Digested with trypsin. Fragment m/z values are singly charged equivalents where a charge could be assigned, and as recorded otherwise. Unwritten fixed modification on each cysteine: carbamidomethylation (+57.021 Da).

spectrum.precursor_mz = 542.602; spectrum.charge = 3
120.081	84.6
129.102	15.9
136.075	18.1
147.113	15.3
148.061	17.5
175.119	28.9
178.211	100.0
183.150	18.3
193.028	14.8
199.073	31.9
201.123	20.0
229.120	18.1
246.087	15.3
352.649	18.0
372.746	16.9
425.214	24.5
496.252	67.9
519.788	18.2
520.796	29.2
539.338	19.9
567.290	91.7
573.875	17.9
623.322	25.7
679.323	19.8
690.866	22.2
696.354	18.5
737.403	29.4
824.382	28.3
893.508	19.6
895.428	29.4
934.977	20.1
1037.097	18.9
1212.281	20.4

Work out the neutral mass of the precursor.
Evaluating 3 × (m/z − 1.00728) gives 1624.784 Da.

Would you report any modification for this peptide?
Nope.

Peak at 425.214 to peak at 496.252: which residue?
The gap amounts to 71.038; the matching residue is alanine (A) at residue mass 71.037.

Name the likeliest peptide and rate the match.
1. EVFQNIAEQAASYR (very strong)

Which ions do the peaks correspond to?
567.290 y5, 120.081 Imm-F, 496.252 y4, 895.428 y8, 175.119 y1, 824.382 y7, 425.214 y3, 201.123 a2, 229.120 b2, 136.075 Imm-Y